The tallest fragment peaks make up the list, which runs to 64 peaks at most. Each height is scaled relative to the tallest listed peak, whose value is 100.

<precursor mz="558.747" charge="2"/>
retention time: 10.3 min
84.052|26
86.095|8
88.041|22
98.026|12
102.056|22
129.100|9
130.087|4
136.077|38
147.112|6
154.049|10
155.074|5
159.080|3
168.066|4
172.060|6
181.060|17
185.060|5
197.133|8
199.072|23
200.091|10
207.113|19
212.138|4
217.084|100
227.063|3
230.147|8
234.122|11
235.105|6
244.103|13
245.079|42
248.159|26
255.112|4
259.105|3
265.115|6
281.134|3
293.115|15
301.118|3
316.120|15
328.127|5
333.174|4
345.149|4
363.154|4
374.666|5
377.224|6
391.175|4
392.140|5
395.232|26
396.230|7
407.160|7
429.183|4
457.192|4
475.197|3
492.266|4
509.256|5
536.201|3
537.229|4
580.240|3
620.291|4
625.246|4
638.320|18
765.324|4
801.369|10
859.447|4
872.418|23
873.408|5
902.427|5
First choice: DEAYENFTK
Probability correct: 99%
Alternative assignments: none close
Modified residues: none | Chemical formula: C49H69N11O19 | Calculated mass: 1115.4771 Da | Share of listed intensity explained: 64% | From protein: arginine kinase (LOC409807, A0A7M7IEQ0) | Neutral mass: 1115.479 Da | Stretches of unproven order: D1-E2
Marked peaks:
84.052|26 (unknown)
86.095|8 (unknown)
88.041|22 (a1)
98.026|12 (unknown)
102.056|22 (immonium E)
129.100|9 (y1-H2O)
130.087|4 (y1-NH3)
136.077|38 (immonium Y)
147.112|6 (y1)
154.049|10 (unknown)
155.074|5 (unknown)
159.080|3 (unknown)
168.066|4 (unknown)
172.060|6 (unknown)
181.060|17 (unknown)
185.060|5 (unknown)
197.133|8 (unknown)
199.072|23 (unknown)
200.091|10 (unknown)
207.113|19 (int(AY-CO))
212.138|4 (unknown)
217.084|100 (a2)
227.063|3 (b2-H2O)
230.147|8 (y2-H2O)
234.122|11 (unknown)
235.105|6 (int(AY))
244.103|13 (unknown)
245.079|42 (b2)
248.159|26 (y2)
255.112|4 (unknown)
259.105|3 (unknown)
265.115|6 (int(YE-CO))
281.134|3 (unknown)
293.115|15 (int(YE))
301.118|3 (unknown)
316.120|15 (b3)
328.127|5 (unknown)
333.174|4 (unknown)
345.149|4 (unknown)
363.154|4 (unknown)
374.666|5 (unknown)
377.224|6 (y3-H2O)
391.175|4 (unknown)
392.140|5 (unknown)
395.232|26 (y3)
396.230|7 (y3+i)
407.160|7 (int(YEN))
429.183|4 (unknown)
457.192|4 (unknown)
475.197|3 (unknown)
492.266|4 (unknown)
509.256|5 (y4)
536.201|3 (unknown)
537.229|4 (unknown)
580.240|3 (unknown)
620.291|4 (y5-H2O)
625.246|4 (unknown)
638.320|18 (y5)
765.324|4 (unknown)
801.369|10 (y6)
859.447|4 (unknown)
872.418|23 (y7)
873.408|5 (y7+i)
902.427|5 (unknown)

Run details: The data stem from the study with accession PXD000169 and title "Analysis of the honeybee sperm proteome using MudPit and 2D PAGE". The sample analysed here came from Apis mellifera. The protease here was trypsin.